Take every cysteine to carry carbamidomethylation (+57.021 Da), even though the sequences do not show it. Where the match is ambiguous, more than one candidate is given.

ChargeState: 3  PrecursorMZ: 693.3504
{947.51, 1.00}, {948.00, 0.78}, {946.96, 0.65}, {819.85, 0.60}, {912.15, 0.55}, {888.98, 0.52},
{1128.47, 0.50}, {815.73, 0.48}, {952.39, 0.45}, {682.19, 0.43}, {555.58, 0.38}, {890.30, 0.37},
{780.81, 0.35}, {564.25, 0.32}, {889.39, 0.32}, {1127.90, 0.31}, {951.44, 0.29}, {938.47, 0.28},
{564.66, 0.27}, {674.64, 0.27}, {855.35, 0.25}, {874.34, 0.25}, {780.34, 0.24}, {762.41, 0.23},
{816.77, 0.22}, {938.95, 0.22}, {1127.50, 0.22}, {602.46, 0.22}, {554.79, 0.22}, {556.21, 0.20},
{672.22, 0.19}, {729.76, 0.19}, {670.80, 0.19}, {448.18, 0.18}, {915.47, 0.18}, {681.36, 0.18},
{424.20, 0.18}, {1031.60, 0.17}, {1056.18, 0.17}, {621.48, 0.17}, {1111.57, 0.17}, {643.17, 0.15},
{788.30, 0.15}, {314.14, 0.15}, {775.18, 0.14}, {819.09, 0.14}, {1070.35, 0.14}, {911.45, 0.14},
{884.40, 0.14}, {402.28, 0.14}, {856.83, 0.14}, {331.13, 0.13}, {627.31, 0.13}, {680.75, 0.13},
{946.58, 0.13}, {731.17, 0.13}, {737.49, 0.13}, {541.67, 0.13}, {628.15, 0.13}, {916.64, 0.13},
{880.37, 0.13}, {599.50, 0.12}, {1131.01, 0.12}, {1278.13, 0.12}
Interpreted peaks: 314.14 [y3-17], 331.13 [y3], 448.18 [b4], 564.25 [y10^2+], 674.64 [y18^3+], 729.76 [y13^2+], 780.81 [y14^2+], 815.73 [y15^2+], 874.34 [b16^2+], 889.39 [y16^2+], 915.47 [y8], 916.64 [y8 isotope], 946.96 [y17^2+], 951.44 [b9], 1127.50 [y10]
Shortlist:
- GKDFATAFLPN[+0.9840]NNNNKPSK	weak, 40%
- GKDFATAFLPNNNN[+0.9840]NKPSK	very weak, 15%
- GKDFATAFLPNN[+0.9840]NNNKPSK	very weak, 10%
- GKDFATAFLPNNN[+0.9840]NNKPSK	very weak, 10%
- other	very weak, 25%
Positional isomers that this scan does not fully resolve.
Precursor neutral mass: 2077.029 Da

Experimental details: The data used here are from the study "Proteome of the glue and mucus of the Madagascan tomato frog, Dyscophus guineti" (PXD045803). Origin (species): Dyscophus guineti. The study asks which proteins give the defensive skin glue of the tomato frog Dyscophus guineti its adhesive properties. Glue (dorsal skin adhesive secretion) and mucus (limb skin secretion) from three adult frogs were compared by label-free shotgun proteomics, searched against a dorsal skin transcriptome. Conditions of this sample: time: adult. The proteins had been digested by trypsin. MS instrument: Q Exactive. Expect fragment mass errors of up to 0.5 m/z.